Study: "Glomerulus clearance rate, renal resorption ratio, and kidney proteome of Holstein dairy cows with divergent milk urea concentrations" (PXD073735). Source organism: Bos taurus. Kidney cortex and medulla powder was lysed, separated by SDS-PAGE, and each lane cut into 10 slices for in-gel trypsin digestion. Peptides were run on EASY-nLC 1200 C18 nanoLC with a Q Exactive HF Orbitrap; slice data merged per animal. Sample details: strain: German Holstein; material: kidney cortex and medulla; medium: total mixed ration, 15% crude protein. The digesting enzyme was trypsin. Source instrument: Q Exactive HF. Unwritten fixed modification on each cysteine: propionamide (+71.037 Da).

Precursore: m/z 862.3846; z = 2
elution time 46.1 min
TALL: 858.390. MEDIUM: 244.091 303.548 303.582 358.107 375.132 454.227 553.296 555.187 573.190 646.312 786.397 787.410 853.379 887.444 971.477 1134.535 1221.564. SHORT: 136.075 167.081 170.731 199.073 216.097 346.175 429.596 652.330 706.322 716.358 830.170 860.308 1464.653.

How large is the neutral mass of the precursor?
It comes to 1722.755 Da, via (m/z − 1.00728) × 2.

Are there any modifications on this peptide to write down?
No modifications to list.

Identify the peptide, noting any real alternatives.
{"QMDQSYIPDENEVR": "99%"}

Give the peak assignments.
136.08 Imm-Y | 216.10 int. QS | 244.09 int. DQ | 358.11 b3-NH3 | 375.13 b3 | 573.19 b5-NH3 | 646.31 y5 | 853.38 prec-H2O++ | 858.39 y7 | 971.48 y8 | 1134.54 y9 | 1221.56 y10 | 1464.65 y12

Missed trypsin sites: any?
None were missed.